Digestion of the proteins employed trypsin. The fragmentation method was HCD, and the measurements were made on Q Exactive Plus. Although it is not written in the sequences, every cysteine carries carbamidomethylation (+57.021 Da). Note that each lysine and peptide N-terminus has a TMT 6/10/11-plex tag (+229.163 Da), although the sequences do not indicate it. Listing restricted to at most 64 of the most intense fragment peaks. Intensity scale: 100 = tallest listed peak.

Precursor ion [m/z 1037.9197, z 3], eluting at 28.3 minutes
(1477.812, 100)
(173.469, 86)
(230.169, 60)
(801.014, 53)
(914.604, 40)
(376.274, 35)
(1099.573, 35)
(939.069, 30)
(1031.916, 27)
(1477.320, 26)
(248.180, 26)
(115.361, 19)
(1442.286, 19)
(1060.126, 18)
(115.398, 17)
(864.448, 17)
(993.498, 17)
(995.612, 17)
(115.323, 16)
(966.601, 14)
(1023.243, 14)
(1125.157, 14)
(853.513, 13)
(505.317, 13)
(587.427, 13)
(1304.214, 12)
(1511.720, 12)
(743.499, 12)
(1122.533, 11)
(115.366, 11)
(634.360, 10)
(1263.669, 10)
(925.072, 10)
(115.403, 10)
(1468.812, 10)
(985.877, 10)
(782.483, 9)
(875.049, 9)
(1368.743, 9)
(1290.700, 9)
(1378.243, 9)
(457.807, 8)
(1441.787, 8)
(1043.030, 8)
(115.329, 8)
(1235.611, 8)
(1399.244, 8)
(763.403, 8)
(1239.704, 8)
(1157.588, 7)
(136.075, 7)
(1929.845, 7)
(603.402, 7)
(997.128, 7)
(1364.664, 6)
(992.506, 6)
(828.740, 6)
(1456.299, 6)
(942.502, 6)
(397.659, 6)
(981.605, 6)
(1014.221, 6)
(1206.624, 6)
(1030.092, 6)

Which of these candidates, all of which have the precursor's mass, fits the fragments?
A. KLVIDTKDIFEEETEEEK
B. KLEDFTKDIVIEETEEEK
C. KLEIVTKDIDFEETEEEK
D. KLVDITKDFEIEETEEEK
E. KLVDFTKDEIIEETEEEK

KLVDITKDFEIEETEEEK, labeled D. Counting the matched b and y ions gives 19 for A, 16 for B, 14 for C, 25 for D and 19 for E.

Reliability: 0.99
Ions assigned: 376.27 = y1; 505.32 = y2; 634.36 = y3; 763.40 = y4; 864.45 = y5; 993.50 = y6; 1122.53 = y7; 1235.61 = y8; 1364.66 = y9; 1511.72 = y10; 992.51 = y12++; 1043.03 = y13++; 1099.57 = y14++; 1206.62 = y16++; 587.43 = b1; 914.60 = b4; 457.81 = b4++; 743.50 = b7++; 801.01 = b8++; 939.07 = b10++; 995.61 = b11++; 1060.13 = b12++; 1239.70 = b15++; 1304.21 = b16++; 1368.74 = b17++; 1031.92 = prec-H2O+++; 230.17 = intact tag